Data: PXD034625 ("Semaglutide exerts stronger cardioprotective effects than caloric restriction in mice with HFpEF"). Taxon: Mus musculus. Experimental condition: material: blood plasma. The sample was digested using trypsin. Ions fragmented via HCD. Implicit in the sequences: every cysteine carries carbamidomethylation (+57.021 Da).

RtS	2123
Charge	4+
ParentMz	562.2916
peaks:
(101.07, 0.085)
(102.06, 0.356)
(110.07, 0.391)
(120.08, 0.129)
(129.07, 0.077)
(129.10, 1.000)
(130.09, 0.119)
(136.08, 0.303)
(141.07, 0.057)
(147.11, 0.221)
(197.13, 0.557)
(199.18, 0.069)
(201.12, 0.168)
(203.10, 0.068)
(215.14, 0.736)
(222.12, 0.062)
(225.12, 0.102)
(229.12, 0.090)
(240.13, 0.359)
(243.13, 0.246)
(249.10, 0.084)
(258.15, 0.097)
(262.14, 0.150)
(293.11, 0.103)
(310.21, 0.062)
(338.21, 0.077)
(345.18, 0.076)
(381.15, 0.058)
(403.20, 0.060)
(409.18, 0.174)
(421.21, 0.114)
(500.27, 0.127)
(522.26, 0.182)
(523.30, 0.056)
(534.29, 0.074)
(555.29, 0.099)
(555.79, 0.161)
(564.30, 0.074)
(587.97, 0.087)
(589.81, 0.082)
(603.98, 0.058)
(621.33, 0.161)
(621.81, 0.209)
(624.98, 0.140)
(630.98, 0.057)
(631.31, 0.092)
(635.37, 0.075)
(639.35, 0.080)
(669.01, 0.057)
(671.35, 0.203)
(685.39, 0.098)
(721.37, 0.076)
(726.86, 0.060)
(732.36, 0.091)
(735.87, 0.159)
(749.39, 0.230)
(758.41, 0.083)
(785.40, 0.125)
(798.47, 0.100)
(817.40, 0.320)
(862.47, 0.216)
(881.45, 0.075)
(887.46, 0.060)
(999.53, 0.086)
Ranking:
  ELIEKYEVDQHIQVLM[Oxidation]DK - high
Molecular formula: C99H160N24O33S
Calculated mass: 2245.1300 Da
Precursor error: +3.2 ppm
From protein: Apolipoprotein B-100 (Apob, E9Q414)
Precursor neutral mass: 2245.137 Da
Peak identities: imm Q 101.07 | a1 102.06 | imm H 110.07 | y1-H2O 129.10 | y1-NH3 130.09 | imm Y 136.08 | y1 147.11 | internal EV-CO 201.12 | a2 215.14 | b2-H2O 225.12 | internal EV 229.12 | internal EK-H2O 240.13 | b2 243.13 | internal EK 258.15 | y2 262.14 | internal YE 293.11 | b3-H2O 338.21 | y3-CH4SO 345.18 | internal DQH 381.15 | internal EKY-H2O 403.20 | y3 409.18 | internal EKY 421.21 | y8^2 500.27 | y4 522.26 | internal IEKY 534.29 | y9-H2O^2 555.29 | y9-NH3^2 555.79 | y9^2 564.30 | y14^3 587.97 | y10-CH4SO^2 589.81 | y5 621.33 | y10^2 621.81 | y15^3 630.98 | y15^3 isotope 631.31 | y11-CH4SO^2 639.35 | y11^2 671.35 | y6-CH4SO 685.39 | y12-H2O^2 726.86 | y6-NH3 732.36 | y12^2 735.87 | y6 749.39 | b6-H2O 758.41 | y13-CH4SO^2 785.40 | y7-CH4SO 798.47 | y13^2 817.40 | y7 862.47 | y14^2 881.45 | b7-H2O 887.46 | y8 999.53